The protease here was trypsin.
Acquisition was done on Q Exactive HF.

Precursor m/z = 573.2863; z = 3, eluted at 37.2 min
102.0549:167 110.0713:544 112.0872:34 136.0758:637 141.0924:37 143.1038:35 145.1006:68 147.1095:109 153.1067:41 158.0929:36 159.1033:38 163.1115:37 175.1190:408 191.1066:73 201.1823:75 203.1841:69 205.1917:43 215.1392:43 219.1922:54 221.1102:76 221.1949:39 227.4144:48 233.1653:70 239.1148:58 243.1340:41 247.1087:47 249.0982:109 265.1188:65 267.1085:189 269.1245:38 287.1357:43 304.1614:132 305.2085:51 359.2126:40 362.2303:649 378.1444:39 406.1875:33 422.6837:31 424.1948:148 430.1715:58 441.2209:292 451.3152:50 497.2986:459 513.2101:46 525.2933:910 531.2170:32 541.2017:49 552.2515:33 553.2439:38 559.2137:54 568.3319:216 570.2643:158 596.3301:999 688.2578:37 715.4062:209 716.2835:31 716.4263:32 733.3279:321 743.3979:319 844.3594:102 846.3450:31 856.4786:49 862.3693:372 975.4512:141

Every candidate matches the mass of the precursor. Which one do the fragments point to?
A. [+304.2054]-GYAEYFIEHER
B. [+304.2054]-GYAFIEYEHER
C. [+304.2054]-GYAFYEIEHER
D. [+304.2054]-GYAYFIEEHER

B = [+304.2054]-GYAFIEYEHER. Number of matched b and y ions: 8 for A, 13 for B, 10 for C and 8 for D.

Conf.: 99%
Fragment matches: 102.0549 immonium E, 110.0713 immonium H, 112.0872 immonium R-NH3, 136.0758 immonium Y, 158.0929 y1-NH3, 175.1190 y1, 215.1392 internal IE-CO, 221.1102 y3(2+), 239.1148 internal EH-CO, 243.1340 internal IE, 249.0982 internal EH-H2O, 267.1085 internal EH, 287.1357 y2-NH3, 304.1614 y2, 362.2303 b1, 422.6837 y6-H2O(2+), 424.1948 y3-NH3, 430.1715 internal YEH, 441.2209 y3, 497.2986 a2, 525.2933 b2, 552.2515 y4-H2O, 553.2439 y4-NH3, 559.2137 internal EYEH, 568.3319 a3, 570.2643 y4, 596.3301 b3, 715.4062 a4, 733.3279 y5, 743.3979 b4, 844.3594 y6-H2O, 856.4786 b5, 862.3693 y6, 975.4512 y7